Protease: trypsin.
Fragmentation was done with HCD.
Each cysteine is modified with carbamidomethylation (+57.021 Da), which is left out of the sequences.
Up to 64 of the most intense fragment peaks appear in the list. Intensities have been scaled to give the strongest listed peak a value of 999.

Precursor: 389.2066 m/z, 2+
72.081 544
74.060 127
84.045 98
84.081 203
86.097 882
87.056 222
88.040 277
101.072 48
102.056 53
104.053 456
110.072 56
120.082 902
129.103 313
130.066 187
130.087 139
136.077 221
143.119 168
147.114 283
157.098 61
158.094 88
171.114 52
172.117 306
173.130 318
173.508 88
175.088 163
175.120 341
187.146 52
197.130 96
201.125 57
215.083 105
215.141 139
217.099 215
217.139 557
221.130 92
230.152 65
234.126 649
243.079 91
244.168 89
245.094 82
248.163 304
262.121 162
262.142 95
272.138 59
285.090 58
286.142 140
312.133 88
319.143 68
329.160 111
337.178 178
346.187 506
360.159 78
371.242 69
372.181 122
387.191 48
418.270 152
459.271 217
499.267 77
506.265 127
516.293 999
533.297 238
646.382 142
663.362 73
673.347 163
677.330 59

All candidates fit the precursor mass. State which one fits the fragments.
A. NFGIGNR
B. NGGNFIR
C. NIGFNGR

Pick A, NFGIGNR.

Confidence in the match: near certain
Fragment assignments:
y1 175.120
y3 346.187
y4 459.271
y5 516.293
y6 663.362
b2 262.121
b3 319.143
y1-NH3 158.094
y2-NH3 272.138
y3-NH3 329.160
y5-NH3 499.267
b2-NH3 245.094
a1 87.056
a2 234.126
internal GI-CO 143.119
internal GI 171.114
immonium L/I 86.097
immonium F 120.082
Likely interfering peptide: MIDGLTK [z=2] - y1 147.114, y2 248.163, b3 360.159, y4 418.270, y5 533.297, y6 646.382